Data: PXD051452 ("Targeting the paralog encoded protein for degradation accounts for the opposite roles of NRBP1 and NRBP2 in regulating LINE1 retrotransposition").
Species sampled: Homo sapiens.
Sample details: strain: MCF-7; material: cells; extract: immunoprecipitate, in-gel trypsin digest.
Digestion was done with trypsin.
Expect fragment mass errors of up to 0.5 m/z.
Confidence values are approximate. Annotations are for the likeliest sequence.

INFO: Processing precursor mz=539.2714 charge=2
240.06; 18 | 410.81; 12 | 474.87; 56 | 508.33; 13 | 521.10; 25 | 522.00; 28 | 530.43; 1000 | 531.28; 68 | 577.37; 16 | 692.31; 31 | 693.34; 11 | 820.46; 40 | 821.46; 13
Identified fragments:
  692.31 y5
  820.46 y6 +K
  474.87 y7 2+ +K
  530.43 p-H2O 2+
  693.34 y5 isotope
  821.46 y6 isotope
Top hit: EKKDELC[+57.0215]R
ID confidence: very high
Elemental formula: C43H76N14O16S; Matched intensity: 86%; Bonds covered: 3 of 7; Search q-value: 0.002; Taxon: Homo sapiens